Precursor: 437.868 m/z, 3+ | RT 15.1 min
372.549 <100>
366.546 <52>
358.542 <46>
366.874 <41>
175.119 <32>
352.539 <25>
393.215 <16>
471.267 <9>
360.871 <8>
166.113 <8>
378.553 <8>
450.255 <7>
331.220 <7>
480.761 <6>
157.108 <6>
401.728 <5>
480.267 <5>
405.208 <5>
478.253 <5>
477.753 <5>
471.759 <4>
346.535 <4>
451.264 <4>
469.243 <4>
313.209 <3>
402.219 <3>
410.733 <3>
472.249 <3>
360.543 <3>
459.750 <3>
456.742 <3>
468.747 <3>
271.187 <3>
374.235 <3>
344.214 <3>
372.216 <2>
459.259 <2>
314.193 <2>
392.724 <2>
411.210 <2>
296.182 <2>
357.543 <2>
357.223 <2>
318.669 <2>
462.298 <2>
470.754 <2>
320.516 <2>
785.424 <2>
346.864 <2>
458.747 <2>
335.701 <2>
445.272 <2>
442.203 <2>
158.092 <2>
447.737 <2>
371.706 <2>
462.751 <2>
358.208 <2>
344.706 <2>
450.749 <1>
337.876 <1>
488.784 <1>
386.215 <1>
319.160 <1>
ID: (+304.21)-S(+79.97)AS(+79.97)RDRR
Confidence in the match: 0.90
Mods: a TMTpro tag on the N-terminus, phosphorylation on S1 and phosphorylation on S3 | Formula: C39[13C]7H85N17[15N]2O21P2 | Theoretical neutral mass: 1310.5818 Da | Explained intensity: 14% | Cleavages seen: 2 of 6 | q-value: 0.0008 | Observed mass: 1310.582 Da | Order taken from the database: S1-D5
Ion assignments:
mz,ion
157.108,y1-H2O
158.092,y1-NH3
166.113,y2++
175.119,y1
313.209,y2-H2O
314.193,y2-NH3
331.220,y2
371.706,y6-H3PO4++
405.208,parent-H3PO4+++
442.203,b5-H3PO4++
445.272,b2-H3PO4

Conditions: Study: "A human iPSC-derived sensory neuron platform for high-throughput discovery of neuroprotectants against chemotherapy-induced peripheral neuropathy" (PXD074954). Species sampled: Homo sapiens. Protease for the digest: trypsin. The peptide ions were fragmented by HCD; the mass spectrometer was Orbitrap Ascend.